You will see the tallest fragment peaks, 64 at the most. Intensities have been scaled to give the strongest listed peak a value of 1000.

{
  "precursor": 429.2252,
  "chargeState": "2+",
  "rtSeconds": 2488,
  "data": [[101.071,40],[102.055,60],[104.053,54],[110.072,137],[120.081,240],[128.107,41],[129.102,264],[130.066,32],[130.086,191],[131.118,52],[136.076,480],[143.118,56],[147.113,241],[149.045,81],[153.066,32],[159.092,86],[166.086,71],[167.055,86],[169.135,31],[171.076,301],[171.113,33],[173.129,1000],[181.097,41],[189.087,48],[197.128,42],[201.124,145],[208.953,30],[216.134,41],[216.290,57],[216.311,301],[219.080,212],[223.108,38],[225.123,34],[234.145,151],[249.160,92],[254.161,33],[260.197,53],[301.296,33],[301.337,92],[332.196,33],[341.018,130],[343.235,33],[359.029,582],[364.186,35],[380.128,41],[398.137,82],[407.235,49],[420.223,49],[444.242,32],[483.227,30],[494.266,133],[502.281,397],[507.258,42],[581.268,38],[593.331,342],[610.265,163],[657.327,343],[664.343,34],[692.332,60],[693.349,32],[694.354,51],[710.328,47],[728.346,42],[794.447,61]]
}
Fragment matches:
- 104.053: imm M
- 129.102: y1-H2O
- 130.086: y1-NH3
- 136.076: imm Y
- 147.113: y1
- 173.129: a2
- 201.124: b2
- 260.197: y2
- 343.235: y3-CH4SO
- 364.186: b3
- 380.128: YSM(ox)-H2O internal
- 398.137: YSM(ox) internal
- 407.235: y3
- 420.223: precursor-H2O^2+
- 494.266: y4
- 593.331: y5-CH4SO
- 657.327: y5
Putative peptide: SLYSM(ox)IK
Reliability: very high
Mods: oxidation on M5 | Chemical formula: C38H64N8O12S | Calculated mass: 856.4364 Da | Error: -0.7 ppm | Cleavages seen: 5 of 6

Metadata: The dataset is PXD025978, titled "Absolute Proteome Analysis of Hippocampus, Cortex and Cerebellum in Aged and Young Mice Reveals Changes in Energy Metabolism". The sample was obtained from Mus musculus. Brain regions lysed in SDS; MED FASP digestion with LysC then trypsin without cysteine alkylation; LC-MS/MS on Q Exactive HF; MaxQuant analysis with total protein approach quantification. The sample: strain: C57BL/10J; extract: SDS lysate, MED FASP LysC and trypsin digest. Proteolytic enzyme: trypsin. Instrument = Q Exactive HF; fragmentation = HCD.